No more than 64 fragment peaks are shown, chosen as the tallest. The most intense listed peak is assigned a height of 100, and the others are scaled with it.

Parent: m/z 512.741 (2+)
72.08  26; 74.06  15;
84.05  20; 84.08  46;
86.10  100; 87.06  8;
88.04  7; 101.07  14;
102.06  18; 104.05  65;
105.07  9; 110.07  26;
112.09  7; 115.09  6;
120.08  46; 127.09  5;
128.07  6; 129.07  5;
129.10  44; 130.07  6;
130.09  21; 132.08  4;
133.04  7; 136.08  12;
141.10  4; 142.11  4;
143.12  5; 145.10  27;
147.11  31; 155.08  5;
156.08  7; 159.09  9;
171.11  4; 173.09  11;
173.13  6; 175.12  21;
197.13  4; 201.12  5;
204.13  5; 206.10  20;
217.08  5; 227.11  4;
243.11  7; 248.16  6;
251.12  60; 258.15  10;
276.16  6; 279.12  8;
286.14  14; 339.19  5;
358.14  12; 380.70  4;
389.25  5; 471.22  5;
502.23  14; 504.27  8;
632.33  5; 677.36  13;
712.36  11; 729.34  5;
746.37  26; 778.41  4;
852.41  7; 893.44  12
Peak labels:
mz,ion
147.11,y1
276.16,y2
389.25,y3
504.27,y4
632.33,y5
746.37,y6
893.44,y7
279.12,b2
129.10,y1-H2O
130.09,y1-NH3
258.15,y2-H2O
729.34,y6-NH3
251.12,a2
243.11,internal NQ
358.14,internal NQD
471.22,internal NQDI
84.05,E-H2O immonium
84.08,K-NH3 immonium
86.10,L/I immonium
87.06,N immonium
88.04,D immonium
101.07,Q immonium
102.06,E immonium
104.05,M immonium
120.08,F immonium
Putative IDs:
- MFNQDIEK	confident
Calculated mass: 1023.4695 Da
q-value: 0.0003
Measured neutral mass: 1023.467 Da
Order not fixed by the main ion series: none

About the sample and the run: Source organism: Homo sapiens. Recorded for this sample: time: 7 h; method: label-free. The protease used was trypsin. Fragmentation technique: HCD.